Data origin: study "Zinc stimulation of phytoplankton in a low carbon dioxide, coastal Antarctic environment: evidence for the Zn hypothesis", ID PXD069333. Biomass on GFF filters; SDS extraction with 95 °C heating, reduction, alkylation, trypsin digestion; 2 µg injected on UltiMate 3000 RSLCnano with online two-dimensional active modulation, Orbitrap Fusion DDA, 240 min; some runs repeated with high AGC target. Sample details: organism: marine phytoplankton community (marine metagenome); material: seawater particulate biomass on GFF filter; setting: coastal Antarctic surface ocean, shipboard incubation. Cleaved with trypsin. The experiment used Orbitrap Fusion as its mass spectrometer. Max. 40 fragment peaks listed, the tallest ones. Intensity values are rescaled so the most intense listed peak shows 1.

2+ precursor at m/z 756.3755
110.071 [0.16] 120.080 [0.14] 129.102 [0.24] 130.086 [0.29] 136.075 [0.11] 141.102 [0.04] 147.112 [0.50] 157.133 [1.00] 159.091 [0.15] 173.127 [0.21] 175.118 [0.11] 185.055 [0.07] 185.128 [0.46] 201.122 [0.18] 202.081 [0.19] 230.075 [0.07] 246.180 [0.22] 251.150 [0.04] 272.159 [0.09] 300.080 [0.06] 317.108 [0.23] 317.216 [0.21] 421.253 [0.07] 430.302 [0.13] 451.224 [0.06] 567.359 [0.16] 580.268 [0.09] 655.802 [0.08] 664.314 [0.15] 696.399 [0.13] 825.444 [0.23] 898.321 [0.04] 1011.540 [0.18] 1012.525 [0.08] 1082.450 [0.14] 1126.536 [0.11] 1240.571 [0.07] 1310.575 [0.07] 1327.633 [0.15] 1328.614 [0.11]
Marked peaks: 147.112 is y1 +K | 246.180 is y2 +V | 317.216 is y3 +A | 430.302 is y4 +L | 567.359 is y5 +H | 696.399 is y6 +E | 825.444 is y7 +E | 1327.633 is y11 | 664.314 is y11 2+ | 185.128 is b2 +AL | 272.159 is b3 +S | 1082.450 is b9 | 129.102 is y1-H2O | 130.086 is y1-NH3 | 655.802 is y11-NH3 2+ | 157.133 is a2 | 173.127 is internal-LS-CO | 201.122 is internal-LS | 202.081 is internal-SN | 230.075 is internal-ND | 251.150 is internal-HL | 317.108 is internal-SND | 421.253 is internal-HLAV | 451.224 is internal-EHLA | 110.071 is Imm-H | 159.091 is Imm-W
Sequences that fit:
1) ALSNDWEEHLAVK 99%
Formula: C67H102N18O22
Calculated monoisotopic mass: 1510.7416 Da
Intensity explained: 81%
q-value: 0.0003
Neutral mass: 1510.736 Da
Residues the ladder does not order: A1-L2, N4-W6